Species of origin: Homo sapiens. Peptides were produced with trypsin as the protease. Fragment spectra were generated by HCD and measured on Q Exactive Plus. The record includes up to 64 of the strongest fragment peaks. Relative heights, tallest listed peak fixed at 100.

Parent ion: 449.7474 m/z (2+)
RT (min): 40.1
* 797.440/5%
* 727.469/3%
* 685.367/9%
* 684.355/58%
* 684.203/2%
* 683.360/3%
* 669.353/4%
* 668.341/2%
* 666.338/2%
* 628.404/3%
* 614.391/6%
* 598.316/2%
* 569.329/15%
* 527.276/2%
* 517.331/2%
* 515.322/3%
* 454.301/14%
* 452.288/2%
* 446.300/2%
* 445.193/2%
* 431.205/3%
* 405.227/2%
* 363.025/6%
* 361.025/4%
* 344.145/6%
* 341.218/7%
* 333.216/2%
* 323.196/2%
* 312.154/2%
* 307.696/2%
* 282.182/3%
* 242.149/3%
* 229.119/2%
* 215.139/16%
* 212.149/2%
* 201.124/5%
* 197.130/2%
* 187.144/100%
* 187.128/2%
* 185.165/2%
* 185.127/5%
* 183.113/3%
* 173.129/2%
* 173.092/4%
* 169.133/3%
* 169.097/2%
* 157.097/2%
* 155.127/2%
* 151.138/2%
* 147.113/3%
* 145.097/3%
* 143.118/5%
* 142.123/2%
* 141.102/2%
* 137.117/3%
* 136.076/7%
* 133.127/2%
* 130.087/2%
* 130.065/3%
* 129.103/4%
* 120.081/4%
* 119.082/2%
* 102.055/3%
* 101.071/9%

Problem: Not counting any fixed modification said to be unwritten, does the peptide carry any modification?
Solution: Yes, it has a heavy SILAC label on R8.

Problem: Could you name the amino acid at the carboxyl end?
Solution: Arginine, symbol R.

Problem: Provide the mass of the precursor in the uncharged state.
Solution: Subtract 1.00728 from the m/z and multiply the result by 2: 897.480 Da.

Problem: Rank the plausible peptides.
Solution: TLDDIVGR[Label:13C(6)15N(4)] (0.99)

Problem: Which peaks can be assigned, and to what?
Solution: 185.127 y1; 242.149 y2; 341.218 y3; 454.301 y4; 569.329 y5; 684.355 y6; 797.440 y7; 215.139 b2; 445.193 b4; 197.130 b2-H2O; 312.154 b3-H2O; 187.144 a2; 129.103 VG-CO internal; 157.097 VG internal; 201.124 LD-CO internal; 229.119 LD internal; 344.145 LDD internal